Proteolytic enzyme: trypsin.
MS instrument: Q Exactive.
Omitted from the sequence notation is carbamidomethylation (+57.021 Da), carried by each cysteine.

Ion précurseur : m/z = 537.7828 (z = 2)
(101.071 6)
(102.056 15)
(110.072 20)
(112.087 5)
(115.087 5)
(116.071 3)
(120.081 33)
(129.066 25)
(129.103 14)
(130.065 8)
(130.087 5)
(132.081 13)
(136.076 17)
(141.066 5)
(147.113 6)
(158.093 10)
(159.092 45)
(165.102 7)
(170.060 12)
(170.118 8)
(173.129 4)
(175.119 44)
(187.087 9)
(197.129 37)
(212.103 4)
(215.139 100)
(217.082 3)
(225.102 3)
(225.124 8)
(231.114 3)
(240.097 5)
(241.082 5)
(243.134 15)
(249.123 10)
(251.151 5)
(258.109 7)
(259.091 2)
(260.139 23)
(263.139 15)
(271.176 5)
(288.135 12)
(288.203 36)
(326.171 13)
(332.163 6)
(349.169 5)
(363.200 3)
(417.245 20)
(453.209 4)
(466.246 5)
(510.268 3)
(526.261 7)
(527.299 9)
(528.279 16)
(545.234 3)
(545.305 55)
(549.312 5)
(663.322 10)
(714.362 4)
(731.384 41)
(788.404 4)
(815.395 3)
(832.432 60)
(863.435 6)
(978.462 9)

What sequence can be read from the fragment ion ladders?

The uncharged mass of the precursor at m/z 537.7828 (2+) is 1073.551 Da.

y-ion series, C-terminus onward, starting at 19.018 (water plus a proton):
y1 175.119: +156.101 = R
y2 288.203: +113.084 = L/I
y3 417.245: +129.042 = E
y4 545.305: +128.060 = Q
y5 731.384: +186.079 = W
y6 832.432: +101.048 = T
End of the y ladder to MH+: 242.13 = a mass that would fit E + L/I, or K + N

Putting the steps together: [242.13]TWQELR. This is not a full sequence. Any L could be I.

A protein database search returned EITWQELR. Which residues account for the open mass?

Gap 242.13 -> EI (242.127)
Whole peptide: calculated 1073.551 Da, measured 1073.551.

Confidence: 99%
Identified fragments:
- 101.071: Imm-Q
- 102.056: a1
- 112.087: Imm-R-17
- 158.093: y1-17
- 159.092: Imm-W
- 175.119: y1
- 215.139: a2
- 225.124: b2-18
- 240.097: int QE-18
- 243.134: b2
- 258.109: int QE
- 260.139: int TW-28
- 271.176: y2-17
- 288.135: int TW
- 288.203: y2
- 326.171: b3-18
- 417.245: y3
- 527.299: y4-18
- 528.279: y4-17
- 545.234: int TWQE
- 545.305: y4
- 714.362: y5-17
- 731.384: y5
- 832.432: y6